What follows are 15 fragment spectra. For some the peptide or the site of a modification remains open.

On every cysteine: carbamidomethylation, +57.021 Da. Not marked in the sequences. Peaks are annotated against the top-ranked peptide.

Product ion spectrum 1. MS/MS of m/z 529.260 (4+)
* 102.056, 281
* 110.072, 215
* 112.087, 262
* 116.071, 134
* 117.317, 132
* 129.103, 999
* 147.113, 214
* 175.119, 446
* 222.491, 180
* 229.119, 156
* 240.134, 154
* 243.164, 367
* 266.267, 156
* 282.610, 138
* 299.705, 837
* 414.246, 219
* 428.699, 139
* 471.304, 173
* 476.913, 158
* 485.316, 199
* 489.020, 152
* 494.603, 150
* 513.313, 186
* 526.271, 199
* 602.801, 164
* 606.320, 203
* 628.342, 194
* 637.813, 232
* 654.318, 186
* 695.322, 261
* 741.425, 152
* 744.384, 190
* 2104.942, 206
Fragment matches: none made
Rank 1: not identified

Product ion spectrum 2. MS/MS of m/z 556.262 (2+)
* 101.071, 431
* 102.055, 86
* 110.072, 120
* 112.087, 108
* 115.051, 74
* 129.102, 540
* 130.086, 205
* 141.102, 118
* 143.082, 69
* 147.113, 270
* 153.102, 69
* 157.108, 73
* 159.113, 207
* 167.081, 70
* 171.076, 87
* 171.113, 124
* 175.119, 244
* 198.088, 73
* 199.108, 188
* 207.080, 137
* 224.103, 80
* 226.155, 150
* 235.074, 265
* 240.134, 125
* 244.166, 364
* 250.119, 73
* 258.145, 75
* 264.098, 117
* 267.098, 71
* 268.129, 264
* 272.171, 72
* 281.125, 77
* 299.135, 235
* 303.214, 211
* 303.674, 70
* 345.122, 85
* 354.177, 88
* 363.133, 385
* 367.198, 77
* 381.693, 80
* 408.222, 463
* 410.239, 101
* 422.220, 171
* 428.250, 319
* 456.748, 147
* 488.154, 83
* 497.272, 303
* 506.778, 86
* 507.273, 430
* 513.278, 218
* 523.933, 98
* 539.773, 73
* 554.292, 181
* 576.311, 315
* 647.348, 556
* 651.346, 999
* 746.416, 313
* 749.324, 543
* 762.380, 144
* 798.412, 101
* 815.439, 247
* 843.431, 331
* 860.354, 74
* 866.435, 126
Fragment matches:
175.119	y1+ +R
303.214	y2+ +K
576.311	y5+ +GSE
647.348	y6+ +A
746.416	y7+ +V
199.108	b2+ +TP
157.108	y1-H2O+
815.439	y8-H3PO4+
408.222	y8-H3PO4++
456.748	y9-H3PO4++
268.129	b3-H3PO4+
367.198	b4-H3PO4+
171.113	a2+
507.273	precursor-H3PO4++
102.055	imm. E
112.087	imm. R-NH3
Rank 1: TPS(ph)VAGSEKR - 99%
Backbone bonds with an ion: 6 of 9

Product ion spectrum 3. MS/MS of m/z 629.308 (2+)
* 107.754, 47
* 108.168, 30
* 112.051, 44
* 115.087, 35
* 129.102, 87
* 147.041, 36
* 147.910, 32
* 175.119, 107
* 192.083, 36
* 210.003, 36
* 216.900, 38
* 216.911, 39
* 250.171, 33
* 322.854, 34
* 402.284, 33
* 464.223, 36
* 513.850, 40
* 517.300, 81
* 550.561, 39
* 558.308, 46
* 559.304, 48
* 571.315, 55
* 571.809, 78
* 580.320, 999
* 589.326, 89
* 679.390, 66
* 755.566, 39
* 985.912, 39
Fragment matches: none made
Rank 1: unidentified

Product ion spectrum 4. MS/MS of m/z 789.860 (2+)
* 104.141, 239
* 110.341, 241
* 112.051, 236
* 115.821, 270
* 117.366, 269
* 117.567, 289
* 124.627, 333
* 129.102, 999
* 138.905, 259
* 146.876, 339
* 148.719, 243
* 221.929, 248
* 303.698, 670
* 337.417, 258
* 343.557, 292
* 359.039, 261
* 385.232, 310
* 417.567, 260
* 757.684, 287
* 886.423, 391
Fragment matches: none made
Rank 1: no reliable match

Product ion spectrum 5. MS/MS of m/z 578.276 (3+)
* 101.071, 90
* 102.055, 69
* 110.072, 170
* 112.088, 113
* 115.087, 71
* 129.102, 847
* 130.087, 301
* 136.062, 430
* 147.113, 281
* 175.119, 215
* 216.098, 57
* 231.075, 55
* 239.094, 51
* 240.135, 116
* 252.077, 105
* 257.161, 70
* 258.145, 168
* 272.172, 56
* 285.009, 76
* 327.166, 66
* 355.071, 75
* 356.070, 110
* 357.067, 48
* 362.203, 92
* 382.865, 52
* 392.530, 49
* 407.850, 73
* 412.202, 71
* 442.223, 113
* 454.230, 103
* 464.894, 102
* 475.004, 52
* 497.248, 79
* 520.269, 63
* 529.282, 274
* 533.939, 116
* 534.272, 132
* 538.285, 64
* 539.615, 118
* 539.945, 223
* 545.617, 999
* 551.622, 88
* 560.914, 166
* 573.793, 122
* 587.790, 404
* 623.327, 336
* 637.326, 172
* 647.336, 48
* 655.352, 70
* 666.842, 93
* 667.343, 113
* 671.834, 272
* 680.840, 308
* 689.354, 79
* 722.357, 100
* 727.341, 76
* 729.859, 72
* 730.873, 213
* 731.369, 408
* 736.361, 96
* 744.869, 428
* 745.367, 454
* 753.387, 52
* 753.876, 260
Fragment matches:
147.113	y1+ +K
362.203	y3+ +SQ
655.352	y6+ +GHV
129.102	y1-H2O+
130.087	y1-NH3+
257.161	y2-H2O+
258.145	y2-NH3+
637.326	y6-H2O+
327.166	b4-H3PO4+
727.341	b7-H3PO4+
442.223	b8-H3PO4++
587.790	b11-H3PO4++
680.840	b13-H3PO4++
744.869	b14-H3PO4++
545.617	precursor-H3PO4+++
101.071	imm. Q
102.055	imm. E
110.072	imm. H
112.088	imm. R-NH3
745.367	b14-H3PO4++ isotope
Rank 1: S(ph)GSLERDRPGHVSQK - 60% or SGS(ph)LERDRPGHVSQK - 40%

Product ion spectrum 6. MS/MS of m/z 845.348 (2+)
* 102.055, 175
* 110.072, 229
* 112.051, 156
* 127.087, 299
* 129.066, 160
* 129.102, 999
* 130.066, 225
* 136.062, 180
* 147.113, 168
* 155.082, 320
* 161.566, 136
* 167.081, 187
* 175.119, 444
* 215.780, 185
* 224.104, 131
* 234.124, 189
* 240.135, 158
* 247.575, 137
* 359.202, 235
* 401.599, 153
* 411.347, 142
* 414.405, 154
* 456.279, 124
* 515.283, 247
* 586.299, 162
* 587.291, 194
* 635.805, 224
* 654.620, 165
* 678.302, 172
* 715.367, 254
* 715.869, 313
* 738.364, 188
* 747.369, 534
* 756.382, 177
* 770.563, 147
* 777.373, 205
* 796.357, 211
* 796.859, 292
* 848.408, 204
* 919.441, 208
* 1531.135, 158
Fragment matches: none made
Rank 1: unidentified

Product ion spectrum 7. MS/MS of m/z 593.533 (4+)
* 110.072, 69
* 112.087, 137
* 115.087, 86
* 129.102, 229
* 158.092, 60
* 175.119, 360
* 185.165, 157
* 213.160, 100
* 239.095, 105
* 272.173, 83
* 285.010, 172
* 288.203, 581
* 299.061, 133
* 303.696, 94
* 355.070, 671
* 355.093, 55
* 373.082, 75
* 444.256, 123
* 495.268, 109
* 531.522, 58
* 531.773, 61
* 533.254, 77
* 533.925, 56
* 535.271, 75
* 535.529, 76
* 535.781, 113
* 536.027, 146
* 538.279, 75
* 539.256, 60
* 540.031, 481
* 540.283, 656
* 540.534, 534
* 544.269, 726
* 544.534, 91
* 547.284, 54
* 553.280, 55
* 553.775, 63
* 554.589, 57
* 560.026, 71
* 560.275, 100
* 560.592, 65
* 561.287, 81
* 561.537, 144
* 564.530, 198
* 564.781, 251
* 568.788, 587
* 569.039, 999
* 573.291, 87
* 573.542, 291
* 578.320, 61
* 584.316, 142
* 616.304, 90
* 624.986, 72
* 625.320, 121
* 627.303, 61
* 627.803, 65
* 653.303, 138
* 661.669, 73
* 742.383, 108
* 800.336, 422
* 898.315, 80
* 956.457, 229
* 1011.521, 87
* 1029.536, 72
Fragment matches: none made
Rank 1: no confident match

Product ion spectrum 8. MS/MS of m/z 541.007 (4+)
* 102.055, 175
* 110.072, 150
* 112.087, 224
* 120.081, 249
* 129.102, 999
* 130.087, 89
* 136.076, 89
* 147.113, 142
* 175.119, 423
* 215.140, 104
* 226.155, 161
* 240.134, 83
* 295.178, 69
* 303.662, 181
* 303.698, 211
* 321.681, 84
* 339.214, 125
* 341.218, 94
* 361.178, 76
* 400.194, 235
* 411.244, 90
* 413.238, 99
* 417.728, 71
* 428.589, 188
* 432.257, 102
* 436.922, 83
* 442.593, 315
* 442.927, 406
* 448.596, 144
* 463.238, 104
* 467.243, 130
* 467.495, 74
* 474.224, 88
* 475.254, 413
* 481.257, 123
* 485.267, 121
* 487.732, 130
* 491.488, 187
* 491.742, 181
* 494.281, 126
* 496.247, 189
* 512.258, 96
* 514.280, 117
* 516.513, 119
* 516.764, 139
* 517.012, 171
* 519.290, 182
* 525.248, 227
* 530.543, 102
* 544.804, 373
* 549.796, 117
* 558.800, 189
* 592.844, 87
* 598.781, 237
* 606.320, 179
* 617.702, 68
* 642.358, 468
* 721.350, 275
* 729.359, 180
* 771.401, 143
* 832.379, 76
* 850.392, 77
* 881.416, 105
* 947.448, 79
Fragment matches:
175.119	y1+ +R
432.257	y3+ +KE
519.290	y4+ +S
606.320	y5+ +S
303.662	y5++
721.350	y6+ +D
361.178	y6++
850.392	y7+ +E
947.448	y8+ +P
474.224	y8++
832.379	y7-H2O+
120.081	b2-NH3++
413.238	b8-H3PO4++
485.267	b10-H3PO4++
525.248	b10-H2O++
558.800	b11-H3PO4++
598.781	b11-H2O++
729.359	b14-H3PO4++
516.513	precursor-H3PO4++++
102.055	imm. E
112.087	imm. R-NH3
516.764	precursor-H3PO4++++ isotope
517.012	precursor-H3PO4++++ 2nd isotope
Rank 1: VRASSRVS(ph)GSFPEDSSKER - 35% or VRASS(ph)RVSGSFPEDSSKER - 30% or VRAS(ph)SRVSGSFPEDSSKER - 25% or VRASSRVSGS(ph)FPEDSSKER - 5%

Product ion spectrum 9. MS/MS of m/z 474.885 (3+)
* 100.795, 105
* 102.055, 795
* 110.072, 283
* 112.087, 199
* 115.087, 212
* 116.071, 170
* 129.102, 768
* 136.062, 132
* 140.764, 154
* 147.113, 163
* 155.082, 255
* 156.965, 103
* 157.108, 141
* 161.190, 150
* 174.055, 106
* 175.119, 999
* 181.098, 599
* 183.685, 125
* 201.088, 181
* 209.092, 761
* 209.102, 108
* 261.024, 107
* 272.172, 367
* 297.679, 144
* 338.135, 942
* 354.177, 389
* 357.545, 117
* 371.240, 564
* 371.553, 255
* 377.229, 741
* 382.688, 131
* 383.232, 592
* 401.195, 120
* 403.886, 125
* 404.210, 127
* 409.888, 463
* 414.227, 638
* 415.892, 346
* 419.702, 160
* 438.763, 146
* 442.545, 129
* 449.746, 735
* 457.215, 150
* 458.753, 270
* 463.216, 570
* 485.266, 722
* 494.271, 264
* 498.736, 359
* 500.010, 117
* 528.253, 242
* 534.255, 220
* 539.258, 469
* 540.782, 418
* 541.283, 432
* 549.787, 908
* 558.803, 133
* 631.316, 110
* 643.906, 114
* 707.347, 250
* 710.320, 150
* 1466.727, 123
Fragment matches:
175.119	y1+ +R
371.240	y3+ +PV
419.702	y7++
463.216	y8++ +S
498.736	y9++ +A
534.255	y10++ +A
157.108	y1-H2O+
414.227	y8-H3PO4++
449.746	y9-H3PO4++
485.266	y10-H3PO4++
549.787	y11-H3PO4++
209.092	b2-H2O+
338.135	b3-H2O+
102.055	a1+
201.088	int EA
112.087	imm. R-NH3
Rank 1: EPEAASSRGS(ph)PVR - 70% or EPEAASS(ph)RGSPVR - 20% or EPEAAS(ph)SRGSPVR - 5%

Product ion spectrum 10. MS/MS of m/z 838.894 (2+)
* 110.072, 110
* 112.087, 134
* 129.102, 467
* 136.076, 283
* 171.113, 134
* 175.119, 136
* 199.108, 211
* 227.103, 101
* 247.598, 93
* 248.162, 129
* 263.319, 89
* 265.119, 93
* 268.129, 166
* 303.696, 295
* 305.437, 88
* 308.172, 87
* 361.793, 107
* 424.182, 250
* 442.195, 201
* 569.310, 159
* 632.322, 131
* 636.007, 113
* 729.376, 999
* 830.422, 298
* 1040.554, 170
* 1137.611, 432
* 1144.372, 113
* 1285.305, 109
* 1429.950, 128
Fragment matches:
248.162	y2+ +TK
632.322	y6+
729.376	y7+ +P
830.422	y8+ +T
1040.554	y10+ +PI
1137.611	y11+ +P
569.310	y11++
199.108	b2+ +TP
129.102	y1-H2O+
268.129	b3-H2O+
442.195	b5-H3PO4+
171.113	a2+
Rank 1: TPSSS(ph)PPITPPASETK - 40% or TPS(ph)SSPPITPPASETK - 25% or TPSS(ph)SPPITPPASETK - 15% or T(ph)PSSSPPITPPASETK - 5%

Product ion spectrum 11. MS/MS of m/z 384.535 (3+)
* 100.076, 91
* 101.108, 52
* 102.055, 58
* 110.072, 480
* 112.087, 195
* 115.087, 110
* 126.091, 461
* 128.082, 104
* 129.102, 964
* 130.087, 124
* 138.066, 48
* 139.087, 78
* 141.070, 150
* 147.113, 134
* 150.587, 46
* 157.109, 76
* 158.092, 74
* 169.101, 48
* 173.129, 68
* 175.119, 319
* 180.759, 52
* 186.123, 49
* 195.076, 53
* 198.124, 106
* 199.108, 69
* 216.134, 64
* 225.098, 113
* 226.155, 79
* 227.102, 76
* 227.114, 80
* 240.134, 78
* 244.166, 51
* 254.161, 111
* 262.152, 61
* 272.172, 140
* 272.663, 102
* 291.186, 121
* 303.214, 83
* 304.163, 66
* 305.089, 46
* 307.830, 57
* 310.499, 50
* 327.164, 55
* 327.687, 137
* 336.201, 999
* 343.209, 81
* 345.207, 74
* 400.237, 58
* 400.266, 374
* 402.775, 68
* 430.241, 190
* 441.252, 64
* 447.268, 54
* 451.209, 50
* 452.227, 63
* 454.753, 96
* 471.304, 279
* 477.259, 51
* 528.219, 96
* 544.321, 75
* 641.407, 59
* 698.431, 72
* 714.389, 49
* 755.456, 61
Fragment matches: none made
Rank 1: none found

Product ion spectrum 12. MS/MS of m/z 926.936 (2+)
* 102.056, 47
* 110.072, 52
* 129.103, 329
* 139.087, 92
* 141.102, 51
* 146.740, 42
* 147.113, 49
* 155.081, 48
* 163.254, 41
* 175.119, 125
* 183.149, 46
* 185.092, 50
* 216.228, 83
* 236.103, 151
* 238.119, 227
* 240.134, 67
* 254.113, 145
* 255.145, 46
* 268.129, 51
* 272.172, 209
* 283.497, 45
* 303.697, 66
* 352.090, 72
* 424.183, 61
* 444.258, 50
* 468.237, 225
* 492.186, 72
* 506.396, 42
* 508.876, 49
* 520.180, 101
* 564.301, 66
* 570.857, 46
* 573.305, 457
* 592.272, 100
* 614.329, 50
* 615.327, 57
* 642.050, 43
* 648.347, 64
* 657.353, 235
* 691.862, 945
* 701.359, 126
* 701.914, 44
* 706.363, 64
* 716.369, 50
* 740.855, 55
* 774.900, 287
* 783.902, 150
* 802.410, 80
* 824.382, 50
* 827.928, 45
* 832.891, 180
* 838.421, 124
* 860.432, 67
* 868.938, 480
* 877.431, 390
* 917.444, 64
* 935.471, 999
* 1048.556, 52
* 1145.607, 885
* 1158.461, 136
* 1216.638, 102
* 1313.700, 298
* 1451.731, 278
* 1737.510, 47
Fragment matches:
175.119	y1+ +R
272.172	y2+ +P
444.258	y4+ +AT
573.305	y5+ +E
701.359	y6+ +Q
838.421	y7+ +H
935.471	y8+ +P
468.237	y8++
1048.556	y9+ +L
1145.607	y10+ +P
1216.638	y11+ +A
1313.700	y12+ +P
657.353	y12++
832.891	y15++ +PSS(ph)
255.145	y2-NH3+
564.301	y10-H2O++
648.347	y12-H2O++
783.902	y15-H3PO4++
824.382	y15-NH3++
268.129	b3-H2O+
185.092	int SP
352.090	int PSS(ph)
520.180	int PSS(ph)PA
102.056	imm. E
110.072	imm. H
Rank 1: TSPSS(ph)PAPLPHQEATPR - 98%
Backbone bonds with an ion: 12 of 16

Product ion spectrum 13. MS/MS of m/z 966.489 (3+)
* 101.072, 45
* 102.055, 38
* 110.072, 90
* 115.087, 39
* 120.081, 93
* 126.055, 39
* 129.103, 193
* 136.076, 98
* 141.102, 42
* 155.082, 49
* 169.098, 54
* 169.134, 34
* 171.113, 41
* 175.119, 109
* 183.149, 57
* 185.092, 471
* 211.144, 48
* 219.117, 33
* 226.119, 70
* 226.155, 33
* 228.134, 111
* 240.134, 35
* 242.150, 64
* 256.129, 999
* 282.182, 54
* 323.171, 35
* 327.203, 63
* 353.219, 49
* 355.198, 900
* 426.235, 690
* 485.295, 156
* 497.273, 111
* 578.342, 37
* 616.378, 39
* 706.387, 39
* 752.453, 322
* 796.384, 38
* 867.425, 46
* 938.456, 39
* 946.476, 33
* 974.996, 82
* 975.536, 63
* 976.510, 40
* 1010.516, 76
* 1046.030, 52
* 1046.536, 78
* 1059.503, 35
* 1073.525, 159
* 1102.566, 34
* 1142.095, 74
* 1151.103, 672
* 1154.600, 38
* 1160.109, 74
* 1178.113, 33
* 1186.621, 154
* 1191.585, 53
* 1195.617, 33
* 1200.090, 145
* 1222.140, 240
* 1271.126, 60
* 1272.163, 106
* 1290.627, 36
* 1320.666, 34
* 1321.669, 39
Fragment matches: none made
Rank 1: unknown

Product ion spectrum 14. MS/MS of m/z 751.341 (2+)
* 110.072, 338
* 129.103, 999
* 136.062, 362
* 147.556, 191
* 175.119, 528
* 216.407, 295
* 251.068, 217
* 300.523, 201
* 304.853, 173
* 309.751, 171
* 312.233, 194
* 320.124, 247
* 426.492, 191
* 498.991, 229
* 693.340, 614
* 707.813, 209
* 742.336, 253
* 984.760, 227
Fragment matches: none made
Rank 1: unknown

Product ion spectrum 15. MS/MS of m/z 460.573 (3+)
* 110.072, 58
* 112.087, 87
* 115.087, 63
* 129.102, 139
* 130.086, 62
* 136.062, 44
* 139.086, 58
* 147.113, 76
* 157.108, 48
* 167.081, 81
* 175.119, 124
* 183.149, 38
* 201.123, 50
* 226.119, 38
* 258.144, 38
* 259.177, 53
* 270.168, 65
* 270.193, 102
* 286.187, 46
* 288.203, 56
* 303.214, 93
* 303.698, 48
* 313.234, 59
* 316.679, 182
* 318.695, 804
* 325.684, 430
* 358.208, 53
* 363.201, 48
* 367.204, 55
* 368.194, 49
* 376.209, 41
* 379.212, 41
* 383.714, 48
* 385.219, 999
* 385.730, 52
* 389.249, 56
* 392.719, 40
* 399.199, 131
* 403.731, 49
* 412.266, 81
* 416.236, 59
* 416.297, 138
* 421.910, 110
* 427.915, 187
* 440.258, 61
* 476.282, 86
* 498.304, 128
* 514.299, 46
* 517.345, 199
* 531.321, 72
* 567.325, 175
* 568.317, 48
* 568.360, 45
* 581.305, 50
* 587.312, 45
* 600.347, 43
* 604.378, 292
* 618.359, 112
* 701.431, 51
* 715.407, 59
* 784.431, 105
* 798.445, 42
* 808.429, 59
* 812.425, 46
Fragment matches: none made
Rank 1: unassigned

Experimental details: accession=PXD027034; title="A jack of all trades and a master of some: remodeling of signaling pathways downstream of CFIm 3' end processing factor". Taxon: Homo sapiens. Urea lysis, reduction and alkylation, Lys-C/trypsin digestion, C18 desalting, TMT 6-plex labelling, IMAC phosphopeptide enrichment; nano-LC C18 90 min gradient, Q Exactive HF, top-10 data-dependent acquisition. Acquired on Q Exactive HF.